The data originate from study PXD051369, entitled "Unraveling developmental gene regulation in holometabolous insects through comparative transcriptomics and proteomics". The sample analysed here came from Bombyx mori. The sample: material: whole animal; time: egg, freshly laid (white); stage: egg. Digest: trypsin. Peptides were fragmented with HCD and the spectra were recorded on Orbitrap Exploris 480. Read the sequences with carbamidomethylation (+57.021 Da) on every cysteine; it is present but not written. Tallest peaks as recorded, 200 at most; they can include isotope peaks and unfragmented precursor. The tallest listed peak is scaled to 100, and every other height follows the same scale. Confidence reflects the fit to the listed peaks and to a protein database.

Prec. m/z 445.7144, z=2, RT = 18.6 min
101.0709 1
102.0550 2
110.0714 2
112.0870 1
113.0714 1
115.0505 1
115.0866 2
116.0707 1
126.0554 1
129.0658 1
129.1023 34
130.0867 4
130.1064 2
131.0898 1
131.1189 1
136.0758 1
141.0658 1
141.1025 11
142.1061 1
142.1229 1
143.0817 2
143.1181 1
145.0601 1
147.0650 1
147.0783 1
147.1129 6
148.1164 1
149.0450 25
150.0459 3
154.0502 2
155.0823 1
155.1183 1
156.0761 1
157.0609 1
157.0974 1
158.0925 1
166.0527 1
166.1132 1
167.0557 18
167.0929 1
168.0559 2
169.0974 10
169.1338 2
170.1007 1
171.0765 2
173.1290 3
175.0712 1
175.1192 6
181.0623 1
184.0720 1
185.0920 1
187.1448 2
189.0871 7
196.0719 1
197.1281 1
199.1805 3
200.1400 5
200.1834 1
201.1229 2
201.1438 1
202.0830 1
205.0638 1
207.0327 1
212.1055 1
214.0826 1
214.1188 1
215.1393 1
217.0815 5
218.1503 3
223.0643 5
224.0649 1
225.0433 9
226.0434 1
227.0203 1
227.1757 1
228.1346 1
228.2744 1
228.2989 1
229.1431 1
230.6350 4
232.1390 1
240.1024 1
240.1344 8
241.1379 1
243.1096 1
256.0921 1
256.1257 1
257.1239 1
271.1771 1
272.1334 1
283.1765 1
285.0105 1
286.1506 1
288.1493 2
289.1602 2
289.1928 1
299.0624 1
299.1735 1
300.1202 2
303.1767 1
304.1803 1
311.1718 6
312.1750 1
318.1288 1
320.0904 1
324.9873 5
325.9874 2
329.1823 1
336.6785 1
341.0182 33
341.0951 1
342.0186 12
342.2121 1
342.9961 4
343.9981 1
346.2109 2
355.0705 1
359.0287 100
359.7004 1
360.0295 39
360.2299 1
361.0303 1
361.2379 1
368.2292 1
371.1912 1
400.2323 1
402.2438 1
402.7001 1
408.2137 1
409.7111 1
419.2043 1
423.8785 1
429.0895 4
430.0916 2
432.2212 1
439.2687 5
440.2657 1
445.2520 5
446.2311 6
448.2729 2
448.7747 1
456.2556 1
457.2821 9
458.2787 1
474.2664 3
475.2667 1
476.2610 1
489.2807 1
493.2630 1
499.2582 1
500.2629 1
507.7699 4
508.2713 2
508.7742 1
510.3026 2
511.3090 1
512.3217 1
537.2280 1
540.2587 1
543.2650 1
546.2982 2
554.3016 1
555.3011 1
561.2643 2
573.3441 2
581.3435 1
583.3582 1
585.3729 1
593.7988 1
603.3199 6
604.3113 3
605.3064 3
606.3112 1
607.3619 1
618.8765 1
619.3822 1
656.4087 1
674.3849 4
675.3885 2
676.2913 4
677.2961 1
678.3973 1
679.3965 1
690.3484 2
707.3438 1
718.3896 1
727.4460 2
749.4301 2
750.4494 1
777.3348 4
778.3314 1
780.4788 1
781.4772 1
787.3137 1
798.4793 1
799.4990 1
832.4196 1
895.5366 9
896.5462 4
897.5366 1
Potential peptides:
- LTDEEQR | strong, 90%
Mods: none
Theoretical neutral mass: 889.4141 Da
Cleavages seen: 6 of 6
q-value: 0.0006
Precursor neutral mass: 889.414 Da
Fragment matches:
  101.07 Imm-Q
  102.06 Imm-E
  112.09 Imm-R-NH3
  158.09 y1-NH3
  175.12 y1
  187.14 a2
  197.13 b2-H2O
  215.14 b2
  272.13 y4-H2O 2+
  286.15 y2-NH3
  303.18 y2
  432.22 y3
  561.26 y4
  676.29 y5
  677.30 y5 M+1
  777.33 y6
  778.33 y6 M+1